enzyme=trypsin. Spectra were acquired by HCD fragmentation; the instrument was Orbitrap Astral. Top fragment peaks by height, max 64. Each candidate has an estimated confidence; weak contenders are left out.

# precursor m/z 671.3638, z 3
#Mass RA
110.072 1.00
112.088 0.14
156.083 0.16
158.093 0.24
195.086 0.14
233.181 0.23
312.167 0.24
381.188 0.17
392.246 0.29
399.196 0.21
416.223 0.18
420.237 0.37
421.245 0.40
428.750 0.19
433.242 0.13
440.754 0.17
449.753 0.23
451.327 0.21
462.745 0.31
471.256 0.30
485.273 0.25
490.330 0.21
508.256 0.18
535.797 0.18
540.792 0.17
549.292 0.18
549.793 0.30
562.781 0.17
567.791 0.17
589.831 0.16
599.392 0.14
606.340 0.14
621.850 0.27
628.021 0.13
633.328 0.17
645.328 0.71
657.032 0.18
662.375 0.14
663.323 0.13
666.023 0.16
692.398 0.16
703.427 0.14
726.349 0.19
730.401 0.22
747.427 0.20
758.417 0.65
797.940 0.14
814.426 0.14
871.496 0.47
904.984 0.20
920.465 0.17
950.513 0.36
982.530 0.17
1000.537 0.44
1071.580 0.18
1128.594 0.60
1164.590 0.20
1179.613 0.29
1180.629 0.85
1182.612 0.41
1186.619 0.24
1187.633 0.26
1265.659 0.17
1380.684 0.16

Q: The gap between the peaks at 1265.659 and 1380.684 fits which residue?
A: The match is aspartate (D): gap 115.025, residue mass 115.027.

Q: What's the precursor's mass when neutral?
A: The neutral mass is 2011.070 Da, from (m/z − 1.00728) × 3.

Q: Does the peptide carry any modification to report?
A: Yes. Modification list: a TMTpro tag on the N-terminus and citrullination on R2.

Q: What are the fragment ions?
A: 416.223 is y4+, 645.328 is y6+, 758.417 is y7+, 871.496 is y8+, 1000.537 is y9+, 1071.580 is y10+, 1128.594 is y11+, 1265.659 is y12+, 633.328 is y12++, 1380.684 is y13+, 747.427 is b4+, 471.256 is b6++, 158.093 is y1-NH3+, 312.167 is y3-NH3+, 399.196 is y4-NH3+, 982.530 is y9-H2O+, 730.401 is b4-NH3+, 462.745 is b6-NH3++, 562.781 is b8-NH3++, 195.086 is int. HG, 110.072 is H immonium, 112.088 is R-NH3 immonium

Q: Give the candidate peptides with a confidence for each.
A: [+304.2071]-AR[+0.9840]VDHGAEIITQSPGR
Certainty: very likely

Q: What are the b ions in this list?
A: b4 and b6.

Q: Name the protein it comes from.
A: Microtubule-associated protein 2 (MAP2, P11137), residues 1770 to 1785.

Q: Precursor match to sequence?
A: That is an error of -3.8 ppm, since the calculated m/z is 671.3663.